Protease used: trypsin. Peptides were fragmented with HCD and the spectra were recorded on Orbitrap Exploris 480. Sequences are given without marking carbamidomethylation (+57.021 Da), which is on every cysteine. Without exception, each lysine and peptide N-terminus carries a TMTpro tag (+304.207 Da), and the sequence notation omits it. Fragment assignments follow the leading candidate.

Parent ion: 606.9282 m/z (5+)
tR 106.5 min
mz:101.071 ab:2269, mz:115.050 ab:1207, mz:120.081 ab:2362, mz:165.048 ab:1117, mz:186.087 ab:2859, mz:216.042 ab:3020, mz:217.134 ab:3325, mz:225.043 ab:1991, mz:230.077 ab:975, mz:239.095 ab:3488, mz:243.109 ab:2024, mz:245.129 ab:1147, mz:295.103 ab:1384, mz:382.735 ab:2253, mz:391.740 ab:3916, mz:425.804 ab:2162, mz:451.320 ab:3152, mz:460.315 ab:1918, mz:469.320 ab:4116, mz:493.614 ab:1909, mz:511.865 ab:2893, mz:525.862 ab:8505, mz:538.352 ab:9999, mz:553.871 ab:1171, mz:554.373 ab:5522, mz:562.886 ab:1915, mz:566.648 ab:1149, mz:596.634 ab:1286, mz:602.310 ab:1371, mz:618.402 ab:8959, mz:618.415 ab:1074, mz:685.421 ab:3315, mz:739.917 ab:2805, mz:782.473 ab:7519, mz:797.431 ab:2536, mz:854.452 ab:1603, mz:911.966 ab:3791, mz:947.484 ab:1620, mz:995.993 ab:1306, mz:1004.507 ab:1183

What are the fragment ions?
451.32,y1
538.35,y2
685.42,y3
782.47,y4
391.74,y4^2
425.80,b2^2
469.32,b3^2
525.86,b4^2
554.37,b5^2
618.40,b6^2
739.92,b7^2
797.43,b8^2
854.45,b9^2
911.97,b10^2
947.48,b11^2
1004.51,b13^2
382.74,y4-H2O^2
460.32,b3-H2O^2
995.99,b13-NH3^2
115.05,int GG
186.09,int GQ
217.13,int PF-CO
230.08,int DN
243.11,int GGQ
245.13,int PF
101.07,immonium Q
120.08,immonium F
216.04,immonium Y(ph)

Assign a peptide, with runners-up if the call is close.
KLSLGQY(+79.97)DNDAGGQLPFSK
Match probability: 0.99

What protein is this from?
Tensin-3 (TNS3, Q68CZ2), residues 774 to 792.